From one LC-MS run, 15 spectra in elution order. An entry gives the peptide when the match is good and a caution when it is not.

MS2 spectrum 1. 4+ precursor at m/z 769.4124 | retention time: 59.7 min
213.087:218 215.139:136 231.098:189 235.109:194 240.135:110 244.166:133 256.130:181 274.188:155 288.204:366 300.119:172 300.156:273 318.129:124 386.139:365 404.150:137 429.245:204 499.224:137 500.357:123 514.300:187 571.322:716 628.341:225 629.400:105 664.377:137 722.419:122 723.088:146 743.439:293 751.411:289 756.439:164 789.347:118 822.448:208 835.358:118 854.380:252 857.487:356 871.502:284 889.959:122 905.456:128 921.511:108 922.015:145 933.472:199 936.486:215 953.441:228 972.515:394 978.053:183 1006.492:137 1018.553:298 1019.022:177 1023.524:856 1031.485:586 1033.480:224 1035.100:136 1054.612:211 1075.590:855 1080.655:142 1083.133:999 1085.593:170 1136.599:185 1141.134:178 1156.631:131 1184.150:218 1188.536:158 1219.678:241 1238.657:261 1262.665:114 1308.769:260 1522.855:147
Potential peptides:
1. TATESFASDPILYRPVAVALDTK[+57.0215]GPEIR	low, 45%
2. TATESFASDPILYRPVAVALDTKGPE[+57.0215]IR	very low, 30%
3. another sequence or form	very low, 25%
These differ only in where the modification sits.
Assignments for the first candidate:
| m/z | ion |
|---|---|
| 288.20 | y2 |
| 514.30 | y4 |
| 571.32 | y5 |
| 756.44 | y6 |
| 857.49 | y7 |
| 429.25 | y7(2+) |
| 972.52 | y8 |
| 1085.59 | y9 |
| 1156.63 | y10 |
| 1522.86 | y14 |
| 921.51 | y16(2+) |
| 978.05 | y17(2+) |
| 1083.13 | y19(2+) |
| 722.42 | y19(3+) |
| 1184.15 | y21(2+) |
| 1219.68 | y22(2+) |
| 1238.66 | y11-17 |
| 256.13 | b3-18 |
| 300.12 | int SDP |
| 300.16 | int ALD |
| 318.13 | int TES |
| 922.02 | y16(2+) 13C |

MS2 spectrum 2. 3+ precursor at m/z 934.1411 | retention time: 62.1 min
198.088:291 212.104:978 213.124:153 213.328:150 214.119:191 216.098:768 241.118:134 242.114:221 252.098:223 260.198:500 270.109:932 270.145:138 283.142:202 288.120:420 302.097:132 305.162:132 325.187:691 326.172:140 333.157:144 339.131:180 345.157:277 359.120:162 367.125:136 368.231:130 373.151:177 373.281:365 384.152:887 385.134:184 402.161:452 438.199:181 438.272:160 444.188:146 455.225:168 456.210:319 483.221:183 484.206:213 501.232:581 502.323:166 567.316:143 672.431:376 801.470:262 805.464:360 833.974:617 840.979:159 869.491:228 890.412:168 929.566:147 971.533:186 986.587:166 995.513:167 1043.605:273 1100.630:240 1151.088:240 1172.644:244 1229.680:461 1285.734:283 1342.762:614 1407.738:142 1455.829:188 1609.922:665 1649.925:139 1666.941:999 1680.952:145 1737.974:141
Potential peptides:
1. DATNVGDEGGFAPNILENK[+57.0215]EGLELLK	low, 45%
2. DATNVGDEGGFAPNILE[+57.0215]NKEGLELLK	very low, 25%
3. another sequence or form	very low, 30%
These differ only in where the modification sits.
Assignments for the first candidate:
| m/z | ion |
|---|---|
| 260.20 | y2 |
| 373.28 | y3 |
| 502.32 | y4 |
| 672.43 | y6 |
| 801.47 | y7 |
| 986.59 | y8 |
| 1100.63 | y9 |
| 1229.68 | y10 |
| 1342.76 | y11 |
| 1455.83 | y12 |
| 1666.94 | y14 |
| 833.97 | y14(2+) |
| 1737.97 | y15 |
| 869.49 | y15(2+) |
| 971.53 | y17(2+) |
| 288.12 | b3 |
| 402.16 | b4 |
| 501.23 | b5 |
| 1649.93 | y14-17 |
| 270.11 | b3-18 |
| 384.15 | b4-18 |
| 385.13 | b4-17 |
| 483.22 | b5-18 |
| 484.21 | b5-17 |
| 198.09 | int TN-18 |
| 212.10 | int PN |
| 214.12 | int NV |
| 216.10 | int TN |
| 283.14 | int APN |
| 302.10 | int GDE |
| 325.19 | int PNI |
| 333.16 | int GGFA |
| 359.12 | int GDEG |
| 438.27 | int PNIL |
| 567.32 | int PNILE |

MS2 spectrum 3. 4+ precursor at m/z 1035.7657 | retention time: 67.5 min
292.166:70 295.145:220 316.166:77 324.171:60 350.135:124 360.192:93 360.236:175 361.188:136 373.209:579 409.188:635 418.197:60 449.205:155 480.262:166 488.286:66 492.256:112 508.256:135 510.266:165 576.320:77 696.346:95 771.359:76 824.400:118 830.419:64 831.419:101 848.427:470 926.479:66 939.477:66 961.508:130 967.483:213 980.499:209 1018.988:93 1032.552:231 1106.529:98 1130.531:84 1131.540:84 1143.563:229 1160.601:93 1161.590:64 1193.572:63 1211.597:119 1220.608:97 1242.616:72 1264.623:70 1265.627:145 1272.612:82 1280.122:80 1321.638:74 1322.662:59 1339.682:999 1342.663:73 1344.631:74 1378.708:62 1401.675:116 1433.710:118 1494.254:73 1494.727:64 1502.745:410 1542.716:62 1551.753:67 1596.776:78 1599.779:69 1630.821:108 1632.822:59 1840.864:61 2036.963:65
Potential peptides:
1. FFNVLTTNTDGKIEFISTMEGYKYPVYGVQWHPEK picked at isotope +1	medium, 80%
2. FFNVLTTN[+0.9840]TDGKIEFISTMEGYKYPVYGVQWHPEK	very low, 10%
A deamidated peptide is hard to tell from a heavier isotope of the unmodified one.
Assignments for the first candidate:
| m/z | ion |
|---|---|
| 373.21 | y3 |
| 510.27 | y4 |
| 696.35 | y5 |
| 824.40 | y6 |
| 980.50 | y8 |
| 1143.56 | y9 |
| 1242.62 | y10 |
| 1339.68 | y11 |
| 1502.75 | y12 |
| 1630.82 | y13 |
| 1106.53 | y18(2+) |
| 1280.12 | y21(2+) |
| 1344.63 | y22(2+) |
| 295.15 | b2 |
| 409.19 | b3 |
| 508.26 | b4 |
| 492.26 | y4-18 |
| 1322.66 | y11-17 |
| 1321.64 | b12-17 |
| 1599.78 | b28-18(2+) |
| 480.26 | a4 |
| 292.17 | int YK |
| 350.14 | int EGY |
| 360.19 | int YPV |
| 361.19 | int FNV |
| 418.20 | int TTNT |
| 488.29 | int KYPV |

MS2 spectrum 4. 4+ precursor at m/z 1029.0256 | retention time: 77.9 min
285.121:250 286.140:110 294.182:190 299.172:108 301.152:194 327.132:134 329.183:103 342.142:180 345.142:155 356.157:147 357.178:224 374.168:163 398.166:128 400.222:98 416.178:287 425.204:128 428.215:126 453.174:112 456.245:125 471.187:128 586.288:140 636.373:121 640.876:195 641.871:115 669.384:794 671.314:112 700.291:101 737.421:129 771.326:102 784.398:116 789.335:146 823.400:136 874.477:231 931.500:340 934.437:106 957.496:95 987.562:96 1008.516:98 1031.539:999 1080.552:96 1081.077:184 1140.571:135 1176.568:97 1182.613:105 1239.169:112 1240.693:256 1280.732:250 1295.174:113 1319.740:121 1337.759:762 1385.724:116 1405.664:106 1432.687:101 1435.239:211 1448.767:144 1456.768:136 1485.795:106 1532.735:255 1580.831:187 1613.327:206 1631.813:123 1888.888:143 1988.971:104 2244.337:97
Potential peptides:
1. SGSAADTQAVADAVTYQLGFHSIELNEPPLVH[+57.0215]TAASLFK	very low, 35%
2. another sequence or form	medium, 65%
Assignments:
| m/z | ion |
|---|---|
| 294.18 | y2 |
| 636.37 | y6 |
| 737.42 | y7 |
| 931.50 | y8 |
| 1240.69 | y11 |
| 1337.76 | y12 |
| 669.38 | y12(2+) |
| 1580.83 | y14 |
| 1182.61 | y21(2+) |
| 1239.17 | y22(2+) |
| 1435.24 | y25(2+) |
| 1613.33 | y29(2+) |
| 374.17 | b5 |
| 789.34 | b9 |
| 1319.74 | y12-18 |
| 1448.77 | y13-18 |
| 285.12 | b4-18 |
| 356.16 | b5-18 |
| 471.19 | b6-18 |
| 700.29 | b8-18 |
| 771.33 | b9-18 |
| 286.14 | int VAD |
| 299.17 | int QAV |
| 301.15 | int TQA |
| 327.13 | int DTQ-18 |
| 345.14 | int DTQ |
| 357.18 | int ELN |
| 400.22 | int TQAV |
| 416.18 | int ADTQ |

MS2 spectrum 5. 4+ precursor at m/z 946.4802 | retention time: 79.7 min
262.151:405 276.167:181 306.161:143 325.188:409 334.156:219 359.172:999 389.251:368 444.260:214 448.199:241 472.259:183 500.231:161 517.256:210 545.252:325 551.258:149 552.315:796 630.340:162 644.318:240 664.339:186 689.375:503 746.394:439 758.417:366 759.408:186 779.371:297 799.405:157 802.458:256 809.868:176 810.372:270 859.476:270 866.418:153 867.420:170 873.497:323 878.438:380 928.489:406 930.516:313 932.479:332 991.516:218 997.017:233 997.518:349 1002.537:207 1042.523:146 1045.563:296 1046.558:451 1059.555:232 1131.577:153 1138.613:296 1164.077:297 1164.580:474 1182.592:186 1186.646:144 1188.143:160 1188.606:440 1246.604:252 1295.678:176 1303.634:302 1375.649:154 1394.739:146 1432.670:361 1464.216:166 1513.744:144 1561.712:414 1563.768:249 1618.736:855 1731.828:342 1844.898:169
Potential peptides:
1. IPNFWVTTFVNHPQVSALLGEEDEEALH[+57.0215]YLTR	very low, 30%
2. IPNFWVTTFVNHPQVSALLGEE[+57.0215]DEEALHYLTR	very low, 10%
3. IPNFWVTTFVNHPQVSALLGEEDE[+57.0215]EALHYLTR	very low, 10%
4. IPNFWVTTFVNHPQVSALLGE[+57.0215]EDEEALHYLTR	very low, 10%
5. another sequence or form	low, 40%
These differ only in where the modification sits.
Assignments for the first candidate:
| m/z | ion |
|---|---|
| 276.17 | y2 |
| 389.25 | y3 |
| 552.32 | y4 |
| 746.39 | y5 |
| 859.48 | y6 |
| 930.52 | y7 |
| 1059.56 | y8 |
| 1188.61 | y9 |
| 1303.63 | y10 |
| 1432.67 | y11 |
| 1561.71 | y12 |
| 1618.74 | y13 |
| 809.87 | y13(2+) |
| 1731.83 | y14 |
| 866.42 | y14(2+) |
| 1844.90 | y15 |
| 1164.08 | y20(2+) |
| 1513.74 | y26(2+) |
| 1042.52 | y27(3+) |
| 325.19 | b3 |
| 472.26 | b4 |
| 444.26 | a4 |
| 359.17 | int PNF |
| 448.20 | int NFW |
| 545.25 | int PNFW |
| 644.32 | int PNFWV |
| 810.37 | y13(2+) 13C |
| 1164.58 | y20(2+) 13C |

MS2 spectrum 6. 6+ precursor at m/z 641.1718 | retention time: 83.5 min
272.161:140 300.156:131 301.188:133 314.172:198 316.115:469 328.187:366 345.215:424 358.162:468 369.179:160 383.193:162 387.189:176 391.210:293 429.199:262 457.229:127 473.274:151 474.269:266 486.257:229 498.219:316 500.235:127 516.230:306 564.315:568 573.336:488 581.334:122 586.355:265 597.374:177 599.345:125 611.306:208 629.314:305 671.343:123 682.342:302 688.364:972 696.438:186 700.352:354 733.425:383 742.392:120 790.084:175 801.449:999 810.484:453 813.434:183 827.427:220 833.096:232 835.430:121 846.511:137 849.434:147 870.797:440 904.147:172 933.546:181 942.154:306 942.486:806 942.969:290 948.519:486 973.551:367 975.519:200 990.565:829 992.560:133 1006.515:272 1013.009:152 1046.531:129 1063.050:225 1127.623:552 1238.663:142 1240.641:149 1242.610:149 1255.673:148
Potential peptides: unknown

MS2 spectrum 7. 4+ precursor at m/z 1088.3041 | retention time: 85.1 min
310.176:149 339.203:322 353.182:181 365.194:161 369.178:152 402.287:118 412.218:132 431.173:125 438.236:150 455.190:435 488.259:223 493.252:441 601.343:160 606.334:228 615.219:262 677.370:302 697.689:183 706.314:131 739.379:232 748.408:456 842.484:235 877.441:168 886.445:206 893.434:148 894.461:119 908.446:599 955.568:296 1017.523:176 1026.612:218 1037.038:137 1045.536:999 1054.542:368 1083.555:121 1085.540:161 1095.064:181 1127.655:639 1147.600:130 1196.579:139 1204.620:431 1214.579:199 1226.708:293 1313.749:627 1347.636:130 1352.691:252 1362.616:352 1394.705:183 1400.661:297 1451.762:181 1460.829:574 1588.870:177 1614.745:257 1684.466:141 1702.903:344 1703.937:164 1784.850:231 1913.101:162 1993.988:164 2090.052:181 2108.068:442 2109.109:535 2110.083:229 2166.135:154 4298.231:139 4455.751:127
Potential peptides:
1. [+57.0215]-GHLQIAAC[+57.0215]PNQDPLQGTTGLIPLLGIDVWEHAYYLQYK	very low, 25%
2. GH[+57.0215]LQIAAC[+57.0215]PNQDPLQGTTGLIPLLGIDVWEHAYYLQYK	very low, 15%
3. another sequence or form	low, 60%
These differ only in where the modification sits.
Assignments for the first candidate:
| m/z | ion |
|---|---|
| 310.18 | y2 |
| 438.24 | y3 |
| 877.44 | y6 |
| 1085.54 | y8 |
| 1214.58 | y9 |
| 1400.66 | y10 |
| 1614.75 | y12 |
| 1784.85 | y14 |
| 2108.07 | y17 |
| 1054.54 | y17(2+) |
| 365.19 | b3 |
| 493.25 | b4 |
| 606.33 | b5 |
| 677.37 | b6 |
| 748.41 | b7 |
| 908.45 | b8 |
| 1362.62 | b12 |
| 1196.58 | y9-18 |
| 1993.99 | y16-17 |
| 2090.05 | y17-18 |
| 1045.54 | y17-18(2+) |
| 2110.08 | y37-17(2+) |
| 339.20 | int PLQ |
| 455.19 | int PNQD |

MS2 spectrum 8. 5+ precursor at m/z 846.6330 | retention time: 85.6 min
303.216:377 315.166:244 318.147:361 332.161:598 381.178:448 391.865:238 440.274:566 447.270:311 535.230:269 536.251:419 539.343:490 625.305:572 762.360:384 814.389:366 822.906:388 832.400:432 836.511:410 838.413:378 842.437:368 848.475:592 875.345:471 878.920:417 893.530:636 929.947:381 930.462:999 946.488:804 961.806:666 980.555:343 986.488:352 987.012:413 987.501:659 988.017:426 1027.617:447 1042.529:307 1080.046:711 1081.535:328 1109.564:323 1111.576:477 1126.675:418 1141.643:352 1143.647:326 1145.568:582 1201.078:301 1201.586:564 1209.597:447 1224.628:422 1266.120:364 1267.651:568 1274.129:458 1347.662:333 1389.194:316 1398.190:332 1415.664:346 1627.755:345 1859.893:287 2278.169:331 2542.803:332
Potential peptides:
1. YSVWIGGSILASLSTFQ[+0.9840]QMWISKQEYDESGPSIVHRK	medium, 65%
2. YSVWIGGSILASLSTFQQMWISKQEYDESGPSIVHRK picked at isotope +1	very low, 20%
3. YSVWIGGSILASLSTFQQ[+0.9840]MWISKQEYDESGPSIVHRK	very low, 5%
Assignments for the first candidate:
| m/z | ion |
|---|---|
| 303.22 | y2 |
| 440.27 | y3 |
| 539.34 | y4 |
| 836.51 | y7 |
| 893.53 | y8 |
| 447.27 | y8(2+) |
| 980.56 | y9 |
| 1224.63 | y11 |
| 822.91 | y14(2+) |
| 1859.89 | y16 |
| 930.46 | y16(2+) |
| 987.01 | y17(2+) |
| 1080.05 | y18(2+) |
| 1145.57 | y19(2+) |
| 1209.60 | y20(2+) |
| 1274.13 | y21(2+) |
| 1347.66 | y22(2+) |
| 1398.19 | y23(2+) |
| 536.25 | b4 |
| 1627.76 | y14-17 |
| 814.39 | y14-17(2+) |
| 1201.08 | y20-17(2+) |
| 1389.19 | y23-18(2+) |
| 332.16 | b3-18 |
| 832.40 | b8-18 |
| 315.17 | int IGGS |
| 1201.59 | y20-17(2+) 13C |

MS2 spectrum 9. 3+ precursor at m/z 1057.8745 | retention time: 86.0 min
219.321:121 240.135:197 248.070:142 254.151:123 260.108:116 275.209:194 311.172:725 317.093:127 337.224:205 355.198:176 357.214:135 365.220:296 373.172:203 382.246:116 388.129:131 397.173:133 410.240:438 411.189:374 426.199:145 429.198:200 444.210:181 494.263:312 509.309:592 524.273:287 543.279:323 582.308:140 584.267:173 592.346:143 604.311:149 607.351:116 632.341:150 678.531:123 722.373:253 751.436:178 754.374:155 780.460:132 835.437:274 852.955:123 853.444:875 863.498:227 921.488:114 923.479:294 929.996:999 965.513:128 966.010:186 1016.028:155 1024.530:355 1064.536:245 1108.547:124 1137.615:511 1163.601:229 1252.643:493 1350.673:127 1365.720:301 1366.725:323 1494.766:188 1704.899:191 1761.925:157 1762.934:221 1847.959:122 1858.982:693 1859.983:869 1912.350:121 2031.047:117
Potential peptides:
1. IEPELDGSAQVTSHDASTNGLINFIKQQR picked at isotope +3	low, 60%
2. another sequence or form	low, 40%
Assignments:
| m/z | ion |
|---|---|
| 410.24 | y6(2+) |
| 1704.90 | y15 |
| 852.96 | y15(2+) |
| 921.49 | y16(2+) |
| 1350.67 | y25(2+) |
| 582.31 | b5 |
| 754.37 | b7 |

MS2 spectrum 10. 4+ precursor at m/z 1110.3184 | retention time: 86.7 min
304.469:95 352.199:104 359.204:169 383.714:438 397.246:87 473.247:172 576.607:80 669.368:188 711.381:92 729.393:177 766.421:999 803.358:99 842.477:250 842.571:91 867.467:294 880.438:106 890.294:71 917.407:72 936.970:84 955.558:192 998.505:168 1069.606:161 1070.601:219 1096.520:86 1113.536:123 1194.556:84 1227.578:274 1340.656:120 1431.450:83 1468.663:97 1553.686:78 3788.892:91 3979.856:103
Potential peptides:
1. THLYTLILNPDN[+0.9840]SFEILVDQSVVNSGNLLNDMTPPVNPSR	low, 55%
2. THLYTLILN[+0.9840]PDNSFEILVDQSVVNSGNLLNDMTPPVNPSR	very low, 15%
3. THLYTLILNPDNSFEILVDQSVVNSGNLLNDMTPPVNPSR picked at isotope +1	very low, 10%
4. another sequence or form	very low, 20%
Assignments for the first candidate:
| m/z | ion |
|---|---|
| 359.20 | y3 |
| 473.25 | y4 |
| 669.37 | y6 |
| 766.42 | y7 |
| 383.71 | y7(2+) |
| 867.47 | y8 |
| 998.51 | y9 |
| 1113.54 | y10 |
| 1227.58 | y11 |
| 1340.66 | y12 |
| 352.20 | b3 |
| 729.39 | b6 |
| 842.48 | b7 |
| 955.56 | b8 |
| 1069.61 | b9 |
| 880.44 | b15(2+) |
| 936.97 | b16(2+) |
| 1096.52 | y10-17 |
| 711.38 | b6-18 |

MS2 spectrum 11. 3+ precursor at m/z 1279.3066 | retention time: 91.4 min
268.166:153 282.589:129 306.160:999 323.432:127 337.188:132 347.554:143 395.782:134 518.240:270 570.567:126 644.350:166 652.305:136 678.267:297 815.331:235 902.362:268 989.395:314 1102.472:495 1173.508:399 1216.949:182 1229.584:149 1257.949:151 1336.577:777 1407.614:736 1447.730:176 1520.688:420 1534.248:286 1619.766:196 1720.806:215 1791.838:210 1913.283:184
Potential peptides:
1. WEGPLSVSVFAATKEEAQLATVLAYALSSHC[+57.0215]PDMR picked at isotope +1	medium, 80%
2. WEGPLSVSVFAATKEEAQ[+0.9840]LATVLAYALSSHC[+57.0215]PDMR	very low, 10%
A deamidated peptide is hard to tell from a heavier isotope of the unmodified one.
Assignments for the first candidate:
| m/z | ion |
|---|---|
| 306.16 | y2 |
| 518.24 | y4 |
| 678.27 | y5 |
| 815.33 | y6 |
| 902.36 | y7 |
| 989.40 | y8 |
| 1102.47 | y9 |
| 1173.51 | y10 |
| 1336.58 | y11 |
| 1407.61 | y12 |
| 1520.69 | y13 |
| 1619.77 | y14 |
| 1720.81 | y15 |
| 1791.84 | y16 |
| 652.31 | b6-18 |
| 268.17 | int GPL |

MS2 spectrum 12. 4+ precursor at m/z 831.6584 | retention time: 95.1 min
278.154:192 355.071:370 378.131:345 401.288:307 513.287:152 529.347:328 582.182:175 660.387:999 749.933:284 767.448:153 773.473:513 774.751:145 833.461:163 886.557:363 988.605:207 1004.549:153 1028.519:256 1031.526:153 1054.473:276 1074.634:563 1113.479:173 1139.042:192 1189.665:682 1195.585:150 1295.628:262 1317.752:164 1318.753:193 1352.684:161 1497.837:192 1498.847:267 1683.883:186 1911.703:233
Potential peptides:
1. TAFDDAIAELDTLNEDSYKDSTLIMQLLR with a sodium ion in place of a proton (+21.982 Da); the site is not settled	low, 40%
2. another sequence or form	low, 60%
Assignments:
| m/z | ion |
|---|---|
| 401.29 | y3 |
| 529.35 | y4 |
| 660.39 | y5 |
| 773.47 | y6 |
| 886.56 | y7 |
| 1074.63 | y9 |
| 1189.67 | y10 |
| 1317.75 | y11 |
| 1295.63 | y22(2+) |
| 378.13 | int FDD |
| 1318.75 | y11 13C |

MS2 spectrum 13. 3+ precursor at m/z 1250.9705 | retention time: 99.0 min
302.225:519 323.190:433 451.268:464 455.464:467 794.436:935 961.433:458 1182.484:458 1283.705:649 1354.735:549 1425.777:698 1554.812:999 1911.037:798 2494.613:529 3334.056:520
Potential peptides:
1. AFAEKN[+0.9840]GLSFIETSALDSTNVEAAFQTILTEIYR	low, 40%
2. AFAEKNGLSFIETSALDSTNVEAAFQTILTEIYR picked at isotope +1	very low, 15%
3. AFAEKNGLSFIETSALDSTN[+0.9840]VEAAFQTILTEIYR	very low, 5%
4. another sequence or form	low, 40%
A deamidated peptide is hard to tell from a heavier isotope of the unmodified one.
Assignments for the first candidate:
| m/z | ion |
|---|---|
| 451.27 | y3 |
| 794.44 | y6 |
| 1283.71 | y10 |
| 1354.74 | y11 |
| 1425.78 | y12 |
| 1554.81 | y13 |

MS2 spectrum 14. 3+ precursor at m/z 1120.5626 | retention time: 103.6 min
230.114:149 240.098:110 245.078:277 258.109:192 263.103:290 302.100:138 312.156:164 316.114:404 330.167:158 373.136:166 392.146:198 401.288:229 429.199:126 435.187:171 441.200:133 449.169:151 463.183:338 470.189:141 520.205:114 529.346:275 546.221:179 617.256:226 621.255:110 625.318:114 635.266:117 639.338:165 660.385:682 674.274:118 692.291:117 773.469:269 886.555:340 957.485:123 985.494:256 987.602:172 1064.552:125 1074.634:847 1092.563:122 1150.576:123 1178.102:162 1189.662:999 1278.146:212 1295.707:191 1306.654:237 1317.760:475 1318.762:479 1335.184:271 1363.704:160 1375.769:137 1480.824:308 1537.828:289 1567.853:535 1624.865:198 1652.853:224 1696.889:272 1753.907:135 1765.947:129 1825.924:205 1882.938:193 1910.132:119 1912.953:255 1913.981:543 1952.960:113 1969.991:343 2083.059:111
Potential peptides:
1. TAFDEAIAELDTLSE[+57.0215]ESYKDSTLIMQLLR	low, 40%
2. TAFDEAIAELDTLSEE[+57.0215]SYKDSTLIMQLLR	very low, 30%
3. another sequence or form	very low, 30%
These differ only in where the modification sits.
Assignments for the first candidate:
| m/z | ion |
|---|---|
| 401.29 | y3 |
| 529.35 | y4 |
| 660.39 | y5 |
| 773.47 | y6 |
| 886.56 | y7 |
| 987.60 | y8 |
| 1074.63 | y9 |
| 1189.66 | y10 |
| 1317.76 | y11 |
| 1480.82 | y12 |
| 1567.85 | y13 |
| 1696.89 | y14 |
| 1882.94 | y15 |
| 1969.99 | y16 |
| 985.49 | y16(2+) |
| 2083.06 | y17 |
| 1092.56 | y18(2+) |
| 1306.65 | y22(2+) |
| 435.19 | b4 |
| 635.27 | b6 |
| 1952.96 | y16-17 |
| 546.22 | b5-18 |
| 617.26 | b6-18 |
| 245.08 | int DE |
| 263.10 | int FD |
| 312.16 | int LDT-18 |
| 316.11 | int E[+57.0215]E |
| 330.17 | int LDT |
| 392.15 | int FDE |
| 429.20 | int DEAI |
| 463.18 | int AFDE |
| 1318.76 | y11 13C |

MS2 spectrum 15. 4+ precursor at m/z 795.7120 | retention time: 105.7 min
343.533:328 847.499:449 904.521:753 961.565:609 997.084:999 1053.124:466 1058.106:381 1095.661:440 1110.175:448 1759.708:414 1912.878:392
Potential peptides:
1. TIQEVAGYVLIALN[+0.9840]TVERIPLENLQIIR	low, 45%
2. another sequence or form	low, 55%
Assignments:
| m/z | ion |
|---|---|
| 1095.66 | y9 |
| 961.57 | y16(2+) |
| 997.08 | y17(2+) |
| 1110.18 | y19(2+) |

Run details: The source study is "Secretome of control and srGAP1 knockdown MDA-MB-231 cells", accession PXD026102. The sample originates from Homo sapiens. Experimental condition: strain: MDA-MB-231; material: conditioned medium (secretome); health: breast cancer; time: 48 h conditioning. Protein cleavage by trypsin. For these measurements the instrument was Q Exactive HF.